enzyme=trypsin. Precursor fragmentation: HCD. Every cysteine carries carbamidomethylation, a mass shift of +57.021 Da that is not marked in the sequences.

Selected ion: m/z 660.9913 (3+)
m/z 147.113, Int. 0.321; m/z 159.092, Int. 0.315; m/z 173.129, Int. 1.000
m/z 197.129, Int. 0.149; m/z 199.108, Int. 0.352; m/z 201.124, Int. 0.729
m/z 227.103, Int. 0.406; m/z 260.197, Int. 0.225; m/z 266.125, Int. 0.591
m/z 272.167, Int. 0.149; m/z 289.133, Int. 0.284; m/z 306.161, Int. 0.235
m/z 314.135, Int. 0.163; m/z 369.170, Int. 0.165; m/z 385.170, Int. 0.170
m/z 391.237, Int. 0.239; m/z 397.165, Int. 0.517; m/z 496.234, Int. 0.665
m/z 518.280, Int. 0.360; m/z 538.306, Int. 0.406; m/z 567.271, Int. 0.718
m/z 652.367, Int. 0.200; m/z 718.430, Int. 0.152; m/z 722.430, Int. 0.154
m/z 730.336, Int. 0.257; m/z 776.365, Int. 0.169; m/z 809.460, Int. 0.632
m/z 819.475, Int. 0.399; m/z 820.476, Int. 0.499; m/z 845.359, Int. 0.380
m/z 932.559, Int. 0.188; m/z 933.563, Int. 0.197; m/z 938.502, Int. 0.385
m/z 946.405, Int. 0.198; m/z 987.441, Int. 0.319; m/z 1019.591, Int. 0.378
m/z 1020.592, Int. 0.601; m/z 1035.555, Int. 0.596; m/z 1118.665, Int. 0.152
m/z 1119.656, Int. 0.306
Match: AGHMVAYDTPESAIFMLK
Estimated probability: 0.99
Formula: C89H137N21O26S2
Precursor error: +1.8 ppm
Cleavages seen: 14 of 17
Residues the ladder does not order: A1-H3, A13-I14
Fragment matches:
567.271 b6
496.234 b5
809.460 y7
1035.555 y9
266.125 b3
397.165 b4
538.306 y4
227.103 int PE
938.502 y8
845.359 b8
518.280 y9++
199.108 int TP
147.113 y1
730.336 b7
391.237 y3
260.197 y2
946.405 b9
385.170 int PESA
369.170 a4
314.135 int DTP
722.430 y6